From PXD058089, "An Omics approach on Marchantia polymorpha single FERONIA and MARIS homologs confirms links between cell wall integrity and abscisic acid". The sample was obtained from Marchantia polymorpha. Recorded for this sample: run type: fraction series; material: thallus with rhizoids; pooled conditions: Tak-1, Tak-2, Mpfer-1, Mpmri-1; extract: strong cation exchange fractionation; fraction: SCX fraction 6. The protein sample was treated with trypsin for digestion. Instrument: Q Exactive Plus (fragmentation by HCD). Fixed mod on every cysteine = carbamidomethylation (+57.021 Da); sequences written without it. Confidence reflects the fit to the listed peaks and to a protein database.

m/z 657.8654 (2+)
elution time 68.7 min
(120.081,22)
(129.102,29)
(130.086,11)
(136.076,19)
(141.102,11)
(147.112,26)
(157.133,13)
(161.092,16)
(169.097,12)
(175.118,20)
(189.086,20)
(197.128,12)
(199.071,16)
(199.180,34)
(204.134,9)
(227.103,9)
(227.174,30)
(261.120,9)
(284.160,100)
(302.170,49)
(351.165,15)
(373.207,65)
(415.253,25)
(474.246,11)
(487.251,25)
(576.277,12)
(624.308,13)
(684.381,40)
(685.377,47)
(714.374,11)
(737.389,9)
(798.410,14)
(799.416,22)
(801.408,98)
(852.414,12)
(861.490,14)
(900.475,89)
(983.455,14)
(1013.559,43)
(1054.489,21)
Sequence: STLLVSNLNPEK (almost certain)
Matched intensity: 64%
Cleavages seen: 8 of 11
Labelled peaks:
(120.081,22) "unknown"
(129.102,29) "y1-H2O"
(130.086,11) "y1-NH3"
(136.076,19) "unknown"
(141.102,11) "unknown"
(147.112,26) "y1"
(157.133,13) "unknown"
(161.092,16) "a2"
(169.097,12) "unknown"
(175.118,20) "unknown"
(189.086,20) "b2"
(197.128,12) "unknown"
(199.071,16) "unknown"
(199.180,34) "int LL-CO"
(204.134,9) "unknown"
(227.103,9) "int PE"
(227.174,30) "int LL"
(261.120,9) "unknown"
(284.160,100) "b3-H2O"
(302.170,49) "b3"
(351.165,15) "unknown"
(373.207,65) "y3"
(415.253,25) "b4"
(474.246,11) "unknown"
(487.251,25) "y4"
(576.277,12) "unknown"
(624.308,13) "unknown"
(684.381,40) "unknown"
(685.377,47) "unknown"
(714.374,11) "y6"
(737.389,9) "unknown"
(798.410,14) "unknown"
(799.416,22) "unknown"
(801.408,98) "y7"
(852.414,12) "unknown"
(861.490,14) "unknown"
(900.475,89) "y8"
(983.455,14) "unknown"
(1013.559,43) "y9"
(1054.489,21) "unknown"